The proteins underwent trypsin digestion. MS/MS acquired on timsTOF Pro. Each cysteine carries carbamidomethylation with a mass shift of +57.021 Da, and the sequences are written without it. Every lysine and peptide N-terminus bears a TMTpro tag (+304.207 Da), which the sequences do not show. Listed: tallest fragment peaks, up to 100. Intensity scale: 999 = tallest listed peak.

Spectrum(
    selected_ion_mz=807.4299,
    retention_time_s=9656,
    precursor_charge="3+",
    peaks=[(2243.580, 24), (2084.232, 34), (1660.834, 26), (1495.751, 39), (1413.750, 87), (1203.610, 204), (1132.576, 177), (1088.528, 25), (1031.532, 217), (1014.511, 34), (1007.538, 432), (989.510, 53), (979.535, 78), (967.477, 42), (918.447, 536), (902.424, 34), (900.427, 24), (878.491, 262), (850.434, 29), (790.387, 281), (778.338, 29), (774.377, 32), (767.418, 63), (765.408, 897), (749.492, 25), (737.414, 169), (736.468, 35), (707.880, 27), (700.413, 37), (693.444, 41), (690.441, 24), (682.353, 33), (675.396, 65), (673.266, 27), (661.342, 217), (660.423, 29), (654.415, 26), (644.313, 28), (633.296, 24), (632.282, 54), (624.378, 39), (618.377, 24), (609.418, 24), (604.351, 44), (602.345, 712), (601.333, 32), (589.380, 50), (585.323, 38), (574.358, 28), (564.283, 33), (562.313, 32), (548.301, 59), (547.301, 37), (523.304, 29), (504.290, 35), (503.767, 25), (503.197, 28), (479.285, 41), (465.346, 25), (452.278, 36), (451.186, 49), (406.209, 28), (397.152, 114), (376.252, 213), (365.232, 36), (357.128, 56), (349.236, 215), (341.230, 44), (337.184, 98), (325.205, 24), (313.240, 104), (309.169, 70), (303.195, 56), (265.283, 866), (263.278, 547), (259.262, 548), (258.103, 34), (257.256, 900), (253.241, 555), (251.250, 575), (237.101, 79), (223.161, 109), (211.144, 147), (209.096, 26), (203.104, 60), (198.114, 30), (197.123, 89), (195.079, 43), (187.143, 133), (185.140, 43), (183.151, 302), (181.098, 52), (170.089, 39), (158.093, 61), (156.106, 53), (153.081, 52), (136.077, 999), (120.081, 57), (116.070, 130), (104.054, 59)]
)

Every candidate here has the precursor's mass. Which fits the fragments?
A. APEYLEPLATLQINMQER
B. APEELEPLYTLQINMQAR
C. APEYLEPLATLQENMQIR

C, peptide APEYLEPLATLQENMQIR. Matching b and y ions: 11 for A, 2 for B and 13 for C.

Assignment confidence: 0.99
Peak labels:
m/z 104.05: immonium M
m/z 136.08: immonium Y
m/z 158.09: y1-NH3
m/z 211.14: int. PL
m/z 376.25: b1
m/z 547.30: y4
m/z 574.36: a3
m/z 602.35: b3
m/z 644.31: y5-NH3
m/z 661.34: y5
m/z 682.35: y17+++
m/z 737.41: a4
m/z 765.41: b4
m/z 790.39: y6
m/z 878.49: b5
m/z 900.43: y7-H2O
m/z 918.45: y7
m/z 979.54: a6
m/z 1007.54: b6
m/z 1014.51: y8-NH3
m/z 1031.53: y8
m/z 1132.58: y9
m/z 1203.61: y10
m/z 1413.75: y12